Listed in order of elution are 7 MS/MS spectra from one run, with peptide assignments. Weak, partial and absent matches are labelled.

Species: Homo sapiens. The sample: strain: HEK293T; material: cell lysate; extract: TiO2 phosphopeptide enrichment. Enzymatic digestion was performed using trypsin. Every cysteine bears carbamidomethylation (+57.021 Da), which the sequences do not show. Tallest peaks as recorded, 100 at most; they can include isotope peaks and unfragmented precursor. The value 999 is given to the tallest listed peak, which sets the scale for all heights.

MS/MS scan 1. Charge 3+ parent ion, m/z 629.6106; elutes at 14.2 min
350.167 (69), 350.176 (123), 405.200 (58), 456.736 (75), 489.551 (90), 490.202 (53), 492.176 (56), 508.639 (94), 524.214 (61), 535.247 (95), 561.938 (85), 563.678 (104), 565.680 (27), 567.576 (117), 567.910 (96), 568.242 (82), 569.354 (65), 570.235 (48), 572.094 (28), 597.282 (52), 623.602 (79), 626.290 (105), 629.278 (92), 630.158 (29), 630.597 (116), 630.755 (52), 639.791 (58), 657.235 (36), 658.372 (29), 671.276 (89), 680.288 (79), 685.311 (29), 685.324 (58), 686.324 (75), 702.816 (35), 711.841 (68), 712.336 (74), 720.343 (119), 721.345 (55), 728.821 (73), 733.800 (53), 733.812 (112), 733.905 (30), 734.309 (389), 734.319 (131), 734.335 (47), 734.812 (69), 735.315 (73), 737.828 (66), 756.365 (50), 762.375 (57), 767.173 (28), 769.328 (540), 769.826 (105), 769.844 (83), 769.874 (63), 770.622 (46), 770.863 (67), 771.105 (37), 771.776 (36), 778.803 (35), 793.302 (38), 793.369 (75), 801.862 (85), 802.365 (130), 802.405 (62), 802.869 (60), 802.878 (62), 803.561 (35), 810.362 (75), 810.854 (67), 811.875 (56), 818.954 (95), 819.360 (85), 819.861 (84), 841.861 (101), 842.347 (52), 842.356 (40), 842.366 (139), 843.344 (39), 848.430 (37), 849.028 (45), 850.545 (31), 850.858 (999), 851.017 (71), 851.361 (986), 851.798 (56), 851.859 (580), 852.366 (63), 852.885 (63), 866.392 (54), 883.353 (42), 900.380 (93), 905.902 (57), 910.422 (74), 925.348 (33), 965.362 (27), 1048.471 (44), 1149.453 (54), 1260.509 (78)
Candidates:
1) SVYATM[Oxidation]GDHENRS[Phospho]PVK, probability 75%
2) SVYAT[Phospho]M[Oxidation]GDHENRSPVK, probability 10%
3) anything else, probability 15%
Measured neutral mass: 1885.810 Da
Peak identities, assuming the first:
350.17,b(3)
567.58,y(14)^3
567.91,y(14)^3 13C
568.24,y(14)^3 13C2
623.60,precursor-H2O^3
680.29,b(12)-H2O^2
720.34,y(13)-H3PO4^2
733.81,y(12)^2
734.32,y(12)^2 13C
762.38,y(6)-H2O
769.33,y(13)^2
769.83,y(13)^2 13C
801.86,y(14)-H3PO4^2
802.37,y(14)-H3PO4^2 13C
802.87,y(14)-H3PO4^2 13C2
841.86,y(14)-H2O^2
842.35,y(14)-NH3^2
842.36,y(14)-H2O^2 13C
842.37,y(14)-H2O^2 13C
850.86,y(14)^2
851.36,y(14)^2 13C
851.86,y(14)^2 13C2
852.37,y(14)^2 13C3
900.38,y(15)^2

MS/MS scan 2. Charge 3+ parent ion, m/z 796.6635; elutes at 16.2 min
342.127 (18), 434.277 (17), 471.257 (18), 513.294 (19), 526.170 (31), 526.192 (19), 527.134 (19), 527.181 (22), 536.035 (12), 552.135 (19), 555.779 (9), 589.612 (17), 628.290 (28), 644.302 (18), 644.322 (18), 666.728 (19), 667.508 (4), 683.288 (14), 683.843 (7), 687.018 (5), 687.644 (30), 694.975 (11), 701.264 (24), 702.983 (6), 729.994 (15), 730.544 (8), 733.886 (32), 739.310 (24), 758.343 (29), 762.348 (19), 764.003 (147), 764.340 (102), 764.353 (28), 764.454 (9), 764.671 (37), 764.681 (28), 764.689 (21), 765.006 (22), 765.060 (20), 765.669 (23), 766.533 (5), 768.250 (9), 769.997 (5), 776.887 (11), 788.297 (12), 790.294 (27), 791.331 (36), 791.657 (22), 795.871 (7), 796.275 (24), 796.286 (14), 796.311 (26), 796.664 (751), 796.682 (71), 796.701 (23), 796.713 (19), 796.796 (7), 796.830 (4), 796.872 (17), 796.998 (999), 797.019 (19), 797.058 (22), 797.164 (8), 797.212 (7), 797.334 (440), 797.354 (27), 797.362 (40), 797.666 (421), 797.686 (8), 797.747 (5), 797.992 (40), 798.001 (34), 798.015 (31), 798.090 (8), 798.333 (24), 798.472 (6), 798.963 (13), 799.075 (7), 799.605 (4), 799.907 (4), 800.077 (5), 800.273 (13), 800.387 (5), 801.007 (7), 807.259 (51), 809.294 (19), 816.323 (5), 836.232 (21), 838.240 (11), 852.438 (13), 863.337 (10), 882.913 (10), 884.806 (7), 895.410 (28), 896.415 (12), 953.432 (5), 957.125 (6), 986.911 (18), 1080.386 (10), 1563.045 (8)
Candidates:
1) [Gln->pyro-Glu]-QTES[Phospho]DPDADRTTLNHADHSSK, probability 85%
2) anything else, probability 15%
Mass error: +1.0 ppm | Backbone bonds with an ion: 6 of 20 | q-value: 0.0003 | Measured neutral mass: 2386.969 Da
Peak identities:
342.13,b(3)
526.17,b(5)-H3PO4
644.30,y(6)
683.84,y(12)^2
764.00,precursor-H3PO4^3
764.34,precursor-H3PO4^3 13C
764.67,precursor-H3PO4^3 13C2
765.01,precursor-H3PO4^3 13C3
776.89,y(14)^2
796.66,precursor^3
809.29,b(8)-H3PO4
836.23,b(7)
882.91,y(16)^2
895.41,y(8)
896.42,y(8) 13C

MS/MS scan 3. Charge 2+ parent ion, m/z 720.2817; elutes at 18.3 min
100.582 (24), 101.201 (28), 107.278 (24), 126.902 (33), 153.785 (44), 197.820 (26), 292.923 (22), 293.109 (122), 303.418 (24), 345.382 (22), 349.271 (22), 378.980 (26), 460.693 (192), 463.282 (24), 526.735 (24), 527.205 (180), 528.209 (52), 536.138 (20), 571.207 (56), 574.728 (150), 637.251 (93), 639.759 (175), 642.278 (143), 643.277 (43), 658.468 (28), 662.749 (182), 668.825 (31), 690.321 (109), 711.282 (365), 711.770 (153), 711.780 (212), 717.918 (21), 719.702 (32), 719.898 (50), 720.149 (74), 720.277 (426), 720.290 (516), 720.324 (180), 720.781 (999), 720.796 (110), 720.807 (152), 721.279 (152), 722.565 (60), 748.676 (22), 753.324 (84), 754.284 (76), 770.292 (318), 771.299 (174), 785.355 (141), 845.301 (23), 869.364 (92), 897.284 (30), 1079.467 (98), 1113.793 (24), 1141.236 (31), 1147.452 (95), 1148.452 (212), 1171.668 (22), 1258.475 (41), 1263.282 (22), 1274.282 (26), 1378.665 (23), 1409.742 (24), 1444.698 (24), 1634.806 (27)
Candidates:
1) YEDYVDQHY[Phospho]K, probability 90%
Mass error: +3.2 ppm | Backbone bonds with an ion: 4 of 9 | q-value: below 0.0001 | Measured neutral mass: 1438.549 Da
Peak identities:
527.21,y(3)
528.21,y(3) 13C
571.21,b(4)
637.25,y(4)-H2O
711.28,precursor-H2O^2
711.77,precursor-NH3^2
711.78,precursor-H2O^2 13C
770.29,y(5)
771.30,y(5) 13C
869.36,y(6)
1147.45,y(8)
1258.48,y(9)-H2O

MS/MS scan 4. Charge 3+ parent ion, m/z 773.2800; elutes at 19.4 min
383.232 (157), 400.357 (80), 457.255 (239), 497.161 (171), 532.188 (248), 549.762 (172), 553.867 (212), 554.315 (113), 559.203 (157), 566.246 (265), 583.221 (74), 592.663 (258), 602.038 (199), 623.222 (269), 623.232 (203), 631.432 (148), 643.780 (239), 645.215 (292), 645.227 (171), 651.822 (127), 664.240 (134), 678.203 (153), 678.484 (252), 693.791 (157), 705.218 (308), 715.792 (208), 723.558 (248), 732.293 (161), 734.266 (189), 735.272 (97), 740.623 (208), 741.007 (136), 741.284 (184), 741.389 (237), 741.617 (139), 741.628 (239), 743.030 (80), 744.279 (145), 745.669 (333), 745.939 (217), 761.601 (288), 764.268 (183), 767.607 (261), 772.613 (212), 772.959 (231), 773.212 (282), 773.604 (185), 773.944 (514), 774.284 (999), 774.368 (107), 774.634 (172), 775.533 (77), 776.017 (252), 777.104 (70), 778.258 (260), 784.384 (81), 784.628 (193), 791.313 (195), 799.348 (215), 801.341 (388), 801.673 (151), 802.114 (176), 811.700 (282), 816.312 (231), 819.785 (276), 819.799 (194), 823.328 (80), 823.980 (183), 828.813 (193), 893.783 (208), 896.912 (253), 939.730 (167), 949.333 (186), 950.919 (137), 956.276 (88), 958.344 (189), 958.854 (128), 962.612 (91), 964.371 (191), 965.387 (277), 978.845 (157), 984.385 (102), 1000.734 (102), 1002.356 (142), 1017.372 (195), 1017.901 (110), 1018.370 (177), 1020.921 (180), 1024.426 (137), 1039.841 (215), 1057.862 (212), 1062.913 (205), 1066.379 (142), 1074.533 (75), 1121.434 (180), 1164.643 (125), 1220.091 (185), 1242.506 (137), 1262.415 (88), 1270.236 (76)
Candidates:
1) GEDTEMQNDS[Phospho]FHSDSHMDR, probability 60%
2) GEDTEMQNDSFHSDS[Phospho]HMDR, probability 15%
3) GEDTEMQNDSFHS[Phospho]DSHMDR, probability 10%
Measured neutral mass: 2316.818 Da
Peak identities, assuming the first:
532.19,b(5)
566.25,y(9)^2
645.22,b(6)-H2O
740.62,precursor-H3PO4^3
764.27,y(12)^2
767.61,precursor-NH3^3
819.79,y(13)-NH3^2
949.33,b(16)^2
958.34,y(15)^2
984.39,y(8)
1002.36,b(9)-H2O
1017.37,y(17)-H3PO4^2
1057.86,y(17)-NH3^2
1066.38,y(17)^2

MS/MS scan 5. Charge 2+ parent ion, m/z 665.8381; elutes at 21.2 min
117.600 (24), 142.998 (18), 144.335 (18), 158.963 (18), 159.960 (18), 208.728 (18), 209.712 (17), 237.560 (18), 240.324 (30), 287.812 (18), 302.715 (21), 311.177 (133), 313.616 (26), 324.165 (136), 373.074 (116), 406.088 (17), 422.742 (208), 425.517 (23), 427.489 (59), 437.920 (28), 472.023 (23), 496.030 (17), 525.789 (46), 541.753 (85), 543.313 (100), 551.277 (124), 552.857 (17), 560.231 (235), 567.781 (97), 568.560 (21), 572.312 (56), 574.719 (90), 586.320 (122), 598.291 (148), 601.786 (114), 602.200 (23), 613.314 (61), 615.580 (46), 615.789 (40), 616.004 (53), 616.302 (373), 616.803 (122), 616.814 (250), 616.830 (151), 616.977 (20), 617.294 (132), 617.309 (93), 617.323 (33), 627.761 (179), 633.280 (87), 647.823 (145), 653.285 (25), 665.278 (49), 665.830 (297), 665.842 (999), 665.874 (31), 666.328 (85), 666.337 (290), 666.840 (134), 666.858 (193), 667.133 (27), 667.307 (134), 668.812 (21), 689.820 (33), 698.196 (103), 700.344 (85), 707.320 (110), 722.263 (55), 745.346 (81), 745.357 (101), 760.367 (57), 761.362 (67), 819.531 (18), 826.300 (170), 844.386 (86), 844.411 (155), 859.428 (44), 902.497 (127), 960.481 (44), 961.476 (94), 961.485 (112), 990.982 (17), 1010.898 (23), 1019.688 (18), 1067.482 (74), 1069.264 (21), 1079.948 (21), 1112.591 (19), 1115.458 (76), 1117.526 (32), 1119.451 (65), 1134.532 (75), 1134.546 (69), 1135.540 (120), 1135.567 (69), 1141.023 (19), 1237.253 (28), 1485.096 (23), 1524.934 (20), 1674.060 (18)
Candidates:
1) VPSSTVEY[Phospho]LKK, probability 90%
Mass error: +2.6 ppm | Backbone bonds with an ion: 6 of 10 | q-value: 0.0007 | Measured neutral mass: 1329.662 Da
Peak identities:
567.78,y(9)^2
613.31,y(4)-H2O
616.30,y(10)^2
616.80,y(10)^2 13C
665.84,precursor^2
666.34,precursor^2 13C
666.84,precursor^2 13C2
700.34,b(7)
760.37,y(5)
859.43,y(6)
960.48,y(7)
1117.53,y(9)-NH3
1134.55,y(9)

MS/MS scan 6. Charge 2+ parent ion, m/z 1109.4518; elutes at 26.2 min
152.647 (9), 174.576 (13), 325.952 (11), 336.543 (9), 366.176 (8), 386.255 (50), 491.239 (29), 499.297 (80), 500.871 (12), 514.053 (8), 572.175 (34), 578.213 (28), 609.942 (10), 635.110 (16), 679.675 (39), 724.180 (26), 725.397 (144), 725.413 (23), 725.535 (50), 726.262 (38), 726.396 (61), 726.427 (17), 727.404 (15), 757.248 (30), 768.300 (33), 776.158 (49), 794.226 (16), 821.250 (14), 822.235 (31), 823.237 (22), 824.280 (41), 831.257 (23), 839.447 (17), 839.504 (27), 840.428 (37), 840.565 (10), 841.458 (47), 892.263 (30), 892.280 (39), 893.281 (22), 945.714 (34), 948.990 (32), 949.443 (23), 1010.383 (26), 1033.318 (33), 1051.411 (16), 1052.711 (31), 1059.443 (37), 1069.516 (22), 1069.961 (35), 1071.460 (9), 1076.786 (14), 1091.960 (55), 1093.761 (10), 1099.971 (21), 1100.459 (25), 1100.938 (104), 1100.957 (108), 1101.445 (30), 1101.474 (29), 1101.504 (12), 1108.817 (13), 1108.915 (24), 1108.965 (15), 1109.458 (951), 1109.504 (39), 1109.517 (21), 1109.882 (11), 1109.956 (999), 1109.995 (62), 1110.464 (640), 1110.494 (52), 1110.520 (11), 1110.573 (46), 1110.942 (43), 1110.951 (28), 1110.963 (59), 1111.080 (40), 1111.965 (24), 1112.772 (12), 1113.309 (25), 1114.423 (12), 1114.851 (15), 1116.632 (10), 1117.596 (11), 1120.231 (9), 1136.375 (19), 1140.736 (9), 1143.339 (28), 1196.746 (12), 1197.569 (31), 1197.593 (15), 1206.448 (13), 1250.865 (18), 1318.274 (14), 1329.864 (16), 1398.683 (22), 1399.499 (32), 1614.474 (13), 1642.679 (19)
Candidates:
1) VTDDM[Oxidation]Y[Phospho]AEQTENPENPLR, probability 90%
Mass error: -1.9 ppm | Backbone bonds with an ion: 8 of 17 | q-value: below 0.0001 | Measured neutral mass: 2216.889 Da
Peak identities:
499.30,y(4)
572.18,internal-Y[Phospho]AEQ
578.21,b(5)
725.40,y(6)
757.25,b(6)-CH4SO
821.25,b(6)
839.45,y(7)
892.28,b(7)
893.28,b(7) 13C
1051.41,y(17)-NH3^2
1069.52,y(9)
1100.46,precursor-H2O^2
1100.94,precursor-NH3^2
1101.45,precursor-NH3^2 13C
1109.46,precursor^2
1197.59,y(10)

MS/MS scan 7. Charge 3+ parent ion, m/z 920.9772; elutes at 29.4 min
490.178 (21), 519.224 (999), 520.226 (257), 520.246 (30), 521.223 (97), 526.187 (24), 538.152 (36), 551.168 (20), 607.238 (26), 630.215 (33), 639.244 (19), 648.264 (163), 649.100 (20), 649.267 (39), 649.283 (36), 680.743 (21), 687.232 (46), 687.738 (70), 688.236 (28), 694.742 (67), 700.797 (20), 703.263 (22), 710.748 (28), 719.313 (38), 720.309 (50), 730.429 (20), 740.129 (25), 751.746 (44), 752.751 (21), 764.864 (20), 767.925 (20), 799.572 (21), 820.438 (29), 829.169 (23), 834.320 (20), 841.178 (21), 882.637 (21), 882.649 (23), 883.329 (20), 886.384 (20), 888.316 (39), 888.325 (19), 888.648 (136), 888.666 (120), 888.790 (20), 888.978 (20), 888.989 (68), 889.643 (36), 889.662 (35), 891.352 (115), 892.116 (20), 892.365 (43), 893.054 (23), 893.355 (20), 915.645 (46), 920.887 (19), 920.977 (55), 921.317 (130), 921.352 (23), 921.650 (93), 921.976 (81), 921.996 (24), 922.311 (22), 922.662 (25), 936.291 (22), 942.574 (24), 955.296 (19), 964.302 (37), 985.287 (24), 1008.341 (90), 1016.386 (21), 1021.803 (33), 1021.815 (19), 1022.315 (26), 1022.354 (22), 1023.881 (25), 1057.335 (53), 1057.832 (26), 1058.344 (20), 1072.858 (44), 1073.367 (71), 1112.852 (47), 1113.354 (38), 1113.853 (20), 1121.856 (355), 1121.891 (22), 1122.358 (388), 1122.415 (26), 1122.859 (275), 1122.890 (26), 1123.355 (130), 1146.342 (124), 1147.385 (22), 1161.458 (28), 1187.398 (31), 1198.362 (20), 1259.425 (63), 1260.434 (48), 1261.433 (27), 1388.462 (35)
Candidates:
1) DHFY[Phospho]SDDDAIEADS[Phospho]EGDAEPCDK, probability 95%
Mass error: +0.1 ppm | Backbone bonds with an ion: 11 of 22 | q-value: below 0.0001 | Measured neutral mass: 2759.910 Da
Peak identities:
519.22,y(4)
520.23,y(4) 13C
538.15,b(8)^2
630.22,b(10)^2
648.26,y(5)
649.27,y(5) 13C
687.23,y(12)^2
687.74,y(12)^2 13C
688.24,y(12)^2 13C2
694.74,b(11)^2
719.31,y(6)
751.75,y(13)^2
834.32,y(7)
882.64,y(22)^3
888.32,precursor-H3PO4^3
891.35,y(8)
920.98,precursor^3
921.32,precursor^3 13C
921.65,precursor^3 13C2
955.30,b(16)-H2O^2
964.30,b(16)^2
1008.34,b(18)-H3PO4^2
1021.82,b(17)^2
1022.32,b(17)^2 13C
1057.34,b(18)^2
1057.83,b(18)^2 13C
1072.86,b(19)-H3PO4^2
1073.37,b(19)-H3PO4^2 13C
1112.85,b(19)-H2O^2
1113.35,b(19)-H2O^2 13C
1113.85,b(19)-H2O^2 13C2
1121.86,b(19)^2
1122.36,b(19)^2 13C
1122.86,b(19)^2 13C2
1123.36,b(19)^2 13C3
1146.34,b(9)
1187.40,y(10)
1259.43,b(10)
1260.43,b(10) 13C
1261.43,b(10) 13C2
1388.46,b(11)